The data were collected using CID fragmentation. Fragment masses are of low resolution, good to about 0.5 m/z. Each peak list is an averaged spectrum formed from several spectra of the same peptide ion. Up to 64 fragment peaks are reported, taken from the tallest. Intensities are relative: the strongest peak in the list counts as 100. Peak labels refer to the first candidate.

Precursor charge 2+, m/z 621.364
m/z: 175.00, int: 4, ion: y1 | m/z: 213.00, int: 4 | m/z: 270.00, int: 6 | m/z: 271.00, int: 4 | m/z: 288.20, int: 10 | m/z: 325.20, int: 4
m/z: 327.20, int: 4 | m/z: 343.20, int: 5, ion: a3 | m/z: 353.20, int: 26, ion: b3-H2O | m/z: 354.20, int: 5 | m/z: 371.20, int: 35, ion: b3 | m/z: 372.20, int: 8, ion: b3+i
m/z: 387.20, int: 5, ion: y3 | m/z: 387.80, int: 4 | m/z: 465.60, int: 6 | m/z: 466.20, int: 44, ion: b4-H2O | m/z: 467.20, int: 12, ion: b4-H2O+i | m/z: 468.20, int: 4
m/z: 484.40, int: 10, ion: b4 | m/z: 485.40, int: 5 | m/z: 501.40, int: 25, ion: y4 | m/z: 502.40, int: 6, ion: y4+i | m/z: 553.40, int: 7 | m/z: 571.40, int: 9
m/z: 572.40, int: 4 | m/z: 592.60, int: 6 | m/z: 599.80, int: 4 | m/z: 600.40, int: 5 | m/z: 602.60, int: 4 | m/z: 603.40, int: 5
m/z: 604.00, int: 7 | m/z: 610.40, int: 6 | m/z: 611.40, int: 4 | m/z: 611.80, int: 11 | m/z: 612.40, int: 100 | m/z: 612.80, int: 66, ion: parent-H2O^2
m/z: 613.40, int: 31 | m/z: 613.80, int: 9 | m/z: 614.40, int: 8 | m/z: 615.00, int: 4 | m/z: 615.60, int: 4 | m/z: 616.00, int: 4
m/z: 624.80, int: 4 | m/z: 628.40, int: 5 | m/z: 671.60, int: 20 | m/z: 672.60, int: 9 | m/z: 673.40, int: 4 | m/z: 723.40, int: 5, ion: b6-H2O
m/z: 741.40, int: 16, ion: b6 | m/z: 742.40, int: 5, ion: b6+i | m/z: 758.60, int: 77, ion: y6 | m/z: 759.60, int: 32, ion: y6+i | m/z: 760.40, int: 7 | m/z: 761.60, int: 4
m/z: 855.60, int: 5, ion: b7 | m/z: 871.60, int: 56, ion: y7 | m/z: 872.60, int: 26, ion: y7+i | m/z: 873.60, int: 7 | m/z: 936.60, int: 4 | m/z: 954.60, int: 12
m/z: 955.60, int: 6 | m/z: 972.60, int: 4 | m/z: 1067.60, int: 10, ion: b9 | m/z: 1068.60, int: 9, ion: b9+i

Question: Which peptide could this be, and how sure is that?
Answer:
1. IKELQENIVR - probable

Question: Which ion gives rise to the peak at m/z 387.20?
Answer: m/z 387.20 represents y3, namely the last 3 residues (IVR), charge 1+.

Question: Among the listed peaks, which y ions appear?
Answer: y1, y3, y4, y6 and y7.

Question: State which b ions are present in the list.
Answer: b3, b4, b6, b7 and b9.